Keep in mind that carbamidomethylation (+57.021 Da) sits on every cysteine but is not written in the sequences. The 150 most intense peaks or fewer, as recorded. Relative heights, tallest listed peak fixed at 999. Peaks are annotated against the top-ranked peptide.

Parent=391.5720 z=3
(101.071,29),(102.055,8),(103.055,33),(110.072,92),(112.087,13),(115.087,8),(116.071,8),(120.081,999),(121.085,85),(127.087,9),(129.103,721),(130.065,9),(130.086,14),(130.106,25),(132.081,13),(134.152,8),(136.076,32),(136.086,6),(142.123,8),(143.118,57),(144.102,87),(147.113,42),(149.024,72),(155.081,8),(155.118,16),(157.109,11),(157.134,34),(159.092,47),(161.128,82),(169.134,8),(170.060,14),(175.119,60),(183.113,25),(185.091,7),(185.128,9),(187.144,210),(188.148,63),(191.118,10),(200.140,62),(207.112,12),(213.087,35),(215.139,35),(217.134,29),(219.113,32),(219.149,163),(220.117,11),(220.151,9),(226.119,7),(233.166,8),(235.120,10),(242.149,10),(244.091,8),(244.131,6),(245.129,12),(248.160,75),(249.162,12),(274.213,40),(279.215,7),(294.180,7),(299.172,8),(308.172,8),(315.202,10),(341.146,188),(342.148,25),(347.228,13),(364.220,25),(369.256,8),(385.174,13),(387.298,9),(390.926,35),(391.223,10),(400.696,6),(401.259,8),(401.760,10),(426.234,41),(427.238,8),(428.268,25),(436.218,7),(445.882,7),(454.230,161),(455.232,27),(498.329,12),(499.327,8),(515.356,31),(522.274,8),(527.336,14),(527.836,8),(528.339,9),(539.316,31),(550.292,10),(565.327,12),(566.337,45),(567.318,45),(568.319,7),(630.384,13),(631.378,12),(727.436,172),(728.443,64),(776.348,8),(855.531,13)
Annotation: none
Sequence: unidentified
Measured neutral mass: 1171.694 Da

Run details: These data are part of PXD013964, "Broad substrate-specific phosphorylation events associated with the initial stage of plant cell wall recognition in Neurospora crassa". Source organism: Neurospora crassa. Conditions of this sample: strain: FGSC 2489; genotype: wild type; medium: Vogel's salts, pre-grown on 2% sucrose; treatment: D-galacturonic acid + L-rhamnose; dose: 1 mM each; time: 2 minute. For digestion, trypsin was used. These spectra were measured on Q Exactive.